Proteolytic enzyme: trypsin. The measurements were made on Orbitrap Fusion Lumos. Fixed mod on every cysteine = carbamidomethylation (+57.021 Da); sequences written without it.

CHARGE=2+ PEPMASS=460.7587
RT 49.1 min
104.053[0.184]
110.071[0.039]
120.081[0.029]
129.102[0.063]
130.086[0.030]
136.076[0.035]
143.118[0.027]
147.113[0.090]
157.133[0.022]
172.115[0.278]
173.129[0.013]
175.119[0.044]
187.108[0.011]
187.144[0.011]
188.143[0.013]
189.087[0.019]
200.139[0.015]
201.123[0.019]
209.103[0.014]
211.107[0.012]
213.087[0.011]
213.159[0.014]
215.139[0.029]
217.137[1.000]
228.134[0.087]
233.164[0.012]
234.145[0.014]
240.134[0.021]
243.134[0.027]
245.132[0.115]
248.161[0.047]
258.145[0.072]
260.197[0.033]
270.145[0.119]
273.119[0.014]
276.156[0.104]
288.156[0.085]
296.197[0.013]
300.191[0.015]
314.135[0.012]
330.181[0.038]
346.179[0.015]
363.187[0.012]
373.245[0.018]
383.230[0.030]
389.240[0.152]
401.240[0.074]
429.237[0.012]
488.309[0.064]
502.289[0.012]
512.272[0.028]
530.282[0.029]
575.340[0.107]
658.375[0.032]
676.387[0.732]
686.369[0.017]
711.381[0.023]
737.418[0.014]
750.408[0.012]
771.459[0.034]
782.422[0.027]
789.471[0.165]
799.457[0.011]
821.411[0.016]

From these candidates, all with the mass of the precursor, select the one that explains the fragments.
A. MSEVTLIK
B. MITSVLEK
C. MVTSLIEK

B, i.e. MITSVLEK.

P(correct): 99%
Fragment assignments:
104.05 → M immonium
129.10 → y1-18
130.09 → y1-17
147.11 → y1
187.11 → int SV
187.14 → int IT-28
189.09 → int TS
213.16 → int VL
215.14 → int IT
217.14 → a2
243.13 → int LE
245.13 → b2
258.15 → y2-18
270.15 → int TSV-18
276.16 → y2
288.16 → int TSV
300.19 → int SVL
330.18 → y6-17^2
346.18 → b3
389.24 → y3
401.24 → int ITSV
429.24 → int SVLE
488.31 → y4
575.34 → y5
658.38 → y6-18
676.39 → y6
771.46 → y7-18
789.47 → y7